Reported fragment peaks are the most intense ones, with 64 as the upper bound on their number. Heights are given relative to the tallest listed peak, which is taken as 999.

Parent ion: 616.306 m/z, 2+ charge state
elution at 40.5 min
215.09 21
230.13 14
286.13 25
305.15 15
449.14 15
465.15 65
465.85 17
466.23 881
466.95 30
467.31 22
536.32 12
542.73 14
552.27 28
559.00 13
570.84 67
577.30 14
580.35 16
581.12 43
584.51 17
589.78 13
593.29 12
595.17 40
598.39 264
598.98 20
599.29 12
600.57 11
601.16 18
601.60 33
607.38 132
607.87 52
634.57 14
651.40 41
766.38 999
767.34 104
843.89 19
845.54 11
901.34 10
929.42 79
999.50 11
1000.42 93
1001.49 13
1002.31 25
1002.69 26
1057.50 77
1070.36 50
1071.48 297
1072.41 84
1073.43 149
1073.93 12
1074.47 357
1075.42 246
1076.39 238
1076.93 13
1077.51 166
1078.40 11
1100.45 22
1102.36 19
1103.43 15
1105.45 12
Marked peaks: y2-NH3 215.09, y3-NH3 286.13, b1 465.15, y4 466.23, b2 552.27, y5 581.12, parent-H2O²⁺ 607.38, b3 651.40, b4 766.38, y7 767.34, b5 929.42, b6 1000.42, b6+i 1001.49, b7 1057.50
Potential peptides:
  [+304.2071]-C[+57.0215]SVDYAGR	almost certain
Modified residues: a TMTpro tag on the N-terminus and carbamidomethylation on C1
Formula: C45[13C]7H83N13[15N]2O17S
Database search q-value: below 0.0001
Protein: Endonuclease NucS (nucS, A0A291QGE5)
Organism: Streptomyces formicae
Precursor neutral mass: 1230.597 Da

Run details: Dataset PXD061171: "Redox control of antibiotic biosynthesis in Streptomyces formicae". The analysed material came from Streptomyces formicae. Sample conditions: material: whole-cell biomass; medium: SFM agar; time: 5 days growth. Protease: trypsin. Fragmentation: CID; instrument: Orbitrap Eclipse. Low-resolution MS/MS; allow 0.5 m/z on fragment masses.